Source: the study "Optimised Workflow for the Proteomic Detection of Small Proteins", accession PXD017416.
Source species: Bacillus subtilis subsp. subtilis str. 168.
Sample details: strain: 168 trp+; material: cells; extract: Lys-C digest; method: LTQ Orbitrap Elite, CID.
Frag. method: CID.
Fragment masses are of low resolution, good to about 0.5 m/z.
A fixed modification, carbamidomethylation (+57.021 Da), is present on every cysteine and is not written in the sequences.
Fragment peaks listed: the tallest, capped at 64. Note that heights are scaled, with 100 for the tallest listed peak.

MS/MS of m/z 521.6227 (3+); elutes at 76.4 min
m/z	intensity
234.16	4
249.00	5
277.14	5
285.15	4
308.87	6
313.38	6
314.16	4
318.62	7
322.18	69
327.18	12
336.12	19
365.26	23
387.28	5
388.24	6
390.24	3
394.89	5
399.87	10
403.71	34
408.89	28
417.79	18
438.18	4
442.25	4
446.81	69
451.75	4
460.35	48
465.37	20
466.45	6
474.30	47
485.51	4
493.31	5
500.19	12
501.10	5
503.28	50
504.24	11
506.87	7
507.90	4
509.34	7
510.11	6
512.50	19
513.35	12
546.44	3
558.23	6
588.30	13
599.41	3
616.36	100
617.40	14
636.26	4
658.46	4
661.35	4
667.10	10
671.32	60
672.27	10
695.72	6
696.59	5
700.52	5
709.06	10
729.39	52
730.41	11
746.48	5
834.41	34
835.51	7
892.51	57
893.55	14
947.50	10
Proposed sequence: TERNGIYIIDLQK [99%]
Monoisotopic mass: 1561.8464 Da
Intensity explained: 67%
Bond coverage: 9 of 12
Source protein: Small ribosomal subunit protein uS2 (rpsB, P21464)
Location: 33-45
Neutral mass: 1561.846 Da
Termini: one end was not made by the enzyme
Residues the ladder does not order: T1-E2, N4-G5, L11-Q12
Fragment assignments:
234.16	4	?
249.00	5	?
277.14	5	?
285.15	4	?
308.87	6	?
313.38	6	?
314.16	4	?
318.62	7	?
322.18	69	?
327.18	12	b_6-18^2
336.12	19	b_6^2
365.26	23	y_6^2
387.28	5	b_3
388.24	6	y_3
390.24	3	?
394.89	5	?
399.87	10	?
403.71	34	?
408.89	28	b_7-18^2
417.79	18	b_7^2
438.18	4	?
442.25	4	?
446.81	69	y_7^2
451.75	4	?
460.35	48	?
465.37	20	b_8-18^2
466.45	6	?
474.30	47	b_8^2
485.51	4	?
493.31	5	?
500.19	12	?
501.10	5	?
503.28	50	y_4
504.24	11	y_4+i
506.87	7	?
507.90	4	?
509.34	7	?
510.11	6	?
512.50	19	?
513.35	12	?
546.44	3	?
558.23	6	b_5
588.30	13	b_10^2
599.41	3	?
616.36	100	y_5
617.40	14	y_5+i
636.26	4	?
658.46	4	?
661.35	4	?
667.10	10	y_11^2
671.32	60	b_6
672.27	10	b_6+i
695.72	6	?
696.59	5	?
700.52	5	?
709.06	10	b_12^2
729.39	52	y_6
730.41	11	y_6+i
746.48	5	?
834.41	34	b_7
835.51	7	b_7+i
892.51	57	y_7
893.55	14	y_7+i
947.50	10	b_8